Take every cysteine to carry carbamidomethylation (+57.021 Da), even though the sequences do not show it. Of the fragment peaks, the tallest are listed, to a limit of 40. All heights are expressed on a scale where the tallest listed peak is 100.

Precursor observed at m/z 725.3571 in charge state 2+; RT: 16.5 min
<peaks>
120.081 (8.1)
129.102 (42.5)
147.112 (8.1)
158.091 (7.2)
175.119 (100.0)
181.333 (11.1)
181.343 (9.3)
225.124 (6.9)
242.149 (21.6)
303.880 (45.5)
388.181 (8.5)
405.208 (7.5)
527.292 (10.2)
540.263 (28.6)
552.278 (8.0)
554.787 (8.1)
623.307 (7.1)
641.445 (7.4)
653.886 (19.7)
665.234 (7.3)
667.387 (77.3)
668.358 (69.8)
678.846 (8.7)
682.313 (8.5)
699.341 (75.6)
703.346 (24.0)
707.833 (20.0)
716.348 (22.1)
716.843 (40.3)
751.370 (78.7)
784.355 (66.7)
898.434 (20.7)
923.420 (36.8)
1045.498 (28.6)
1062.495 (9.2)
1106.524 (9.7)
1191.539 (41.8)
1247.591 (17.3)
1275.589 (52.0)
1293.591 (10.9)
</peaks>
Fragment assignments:
- y1 +R, 175.119
- y3 +TE, 405.208
- y4 +F, 552.278
- y5 +A, 623.307
- y6 +Q, 751.370
- y8 +GD, 923.420
- y9 2+ +R, 540.263
- b2 +IQ, 242.149
- b4 +ER, 527.292
- b6 +GD, 699.341
- b8 +QA, 898.434
- b9 +F, 1045.498
- b11 +TE, 1275.589
- y1-NH3, 158.091
- y3-NH3, 388.181
- y9-NH3, 1062.495
- y10-NH3, 1191.539
- b2-NH3, 225.124
- b6-NH3, 682.313
- a11, 1247.591
- p-H2O 2+, 716.348
- p-NH3 2+, 716.843
- Imm-F, 120.081
Peptide call: IQERGDQAFTER
Assignment confidence: 99%
Also possible: none
PTMs: none; Calculated mass: 1448.7008 Da; Precursor error: -0.8 ppm; Bond coverage: 8 of 11; Source protein: MAP kinase-activated protein kinase 3 (MAPKAPK3, Q16644)

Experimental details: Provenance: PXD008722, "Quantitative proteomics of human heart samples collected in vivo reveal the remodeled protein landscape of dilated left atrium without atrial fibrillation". Sample from Homo sapiens. Recorded for this sample: material: right atrium biopsy; clinical group: mitral valve regurgitation; fraction: 12. The peptides result from digestion with trypsin. Recorded with HCD fragmentation (instrument: Q Exactive).